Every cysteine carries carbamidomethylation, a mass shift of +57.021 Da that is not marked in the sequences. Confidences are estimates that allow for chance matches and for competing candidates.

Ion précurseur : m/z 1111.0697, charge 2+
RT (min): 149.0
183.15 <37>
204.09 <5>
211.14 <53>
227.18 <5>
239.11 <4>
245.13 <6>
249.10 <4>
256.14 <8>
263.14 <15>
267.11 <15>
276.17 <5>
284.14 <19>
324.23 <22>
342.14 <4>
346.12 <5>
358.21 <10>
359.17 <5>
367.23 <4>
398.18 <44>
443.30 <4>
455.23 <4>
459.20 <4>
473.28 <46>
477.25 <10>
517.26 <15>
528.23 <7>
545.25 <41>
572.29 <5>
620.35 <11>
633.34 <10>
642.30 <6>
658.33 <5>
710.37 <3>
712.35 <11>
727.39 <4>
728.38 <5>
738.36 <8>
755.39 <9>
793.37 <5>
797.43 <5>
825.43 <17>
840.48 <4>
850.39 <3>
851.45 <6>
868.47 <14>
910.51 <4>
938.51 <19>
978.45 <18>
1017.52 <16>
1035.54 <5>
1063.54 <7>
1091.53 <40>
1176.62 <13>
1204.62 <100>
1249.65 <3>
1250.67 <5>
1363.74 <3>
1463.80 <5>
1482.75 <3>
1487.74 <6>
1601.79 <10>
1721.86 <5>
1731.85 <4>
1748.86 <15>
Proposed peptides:
1. HEPIGVCGQIIPWNFPLLM - 0.99
Modifications: only the fixed ones | Elemental formula: C104H157N25O25S2 | Error: +1.1 ppm | Explained intensity: 77% | Cleavages seen: 12 of 18 | Protein match: aldehyde dehydrogenase (NAD(+)) (LOC127367446, A0A8C4I7D7) | Position in protein: 210-228 | Observed mass: 2220.125 Da | Residues the ladder does not order: H1-E2, P3-I4, G5-V6, P12-W13, P16-L17, L18-M19
Labelled peaks:
183.15 <37> "int. PI-CO"
204.09 <5> "n/a"
211.14 <53> "int. PI"
227.18 <5> "int. II"
239.11 <4> "a2"
245.13 <6> "int. FP"
249.10 <4> "b2-H2O"
256.14 <8> "int. PW-CO"
263.14 <15> "y2"
267.11 <15> "b2"
276.17 <5> "n/a"
284.14 <19> "int. PW"
324.23 <22> "int. IIP"
342.14 <4> "n/a"
346.12 <5> "int. CGQ"
358.21 <10> "int. FPL"
359.17 <5> "int. NFP"
367.23 <4> "int. PIGV"
398.18 <44> "int. PWN"
443.30 <4> "n/a"
455.23 <4> "n/a"
459.20 <4> "int. CGQI"
473.28 <46> "y4"
477.25 <10> "b4"
517.26 <15> "n/a"
528.23 <7> "n/a"
545.25 <41> "int. PWNF"
572.29 <5> "n/a"
620.35 <11> "y5"
633.34 <10> "b6"
642.30 <6> "int. PWNFP"
658.33 <5> "n/a"
710.37 <3> "n/a"
712.35 <11> "n/a"
727.39 <4> "n/a"
728.38 <5> "n/a"
738.36 <8> "n/a"
755.39 <9> "int. PWNFPL"
793.37 <5> "b7"
797.43 <5> "n/a"
825.43 <17> "n/a"
840.48 <4> "n/a"
850.39 <3> "b8"
851.45 <6> "n/a"
868.47 <14> "n/a"
910.51 <4> "n/a"
938.51 <19> "n/a"
978.45 <18> "b9"
1017.52 <16> "y8"
1035.54 <5> "n/a"
1063.54 <7> "a10"
1091.53 <40> "b10"
1176.62 <13> "a11"
1204.62 <100> "b11"
1249.65 <3> "n/a"
1250.67 <5> "n/a"
1363.74 <3> "n/a"
1463.80 <5> "n/a"
1482.75 <3> "n/a"
1487.74 <6> "b13"
1601.79 <10> "b14"
1721.86 <5> "n/a"
1731.85 <4> "n/a"
1748.86 <15> "b15"

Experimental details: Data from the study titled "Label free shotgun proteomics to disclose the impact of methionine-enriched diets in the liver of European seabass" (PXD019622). Sampled organism(s): Dicentrarchus labrax. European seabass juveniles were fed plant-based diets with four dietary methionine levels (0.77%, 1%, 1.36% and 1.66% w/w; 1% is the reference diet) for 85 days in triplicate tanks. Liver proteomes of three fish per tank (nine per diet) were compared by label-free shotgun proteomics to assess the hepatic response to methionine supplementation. Recorded for this sample: material: liver; time: 85 days of feeding. Digestion protease: trypsin. Instrument for these spectra: Q Exactive.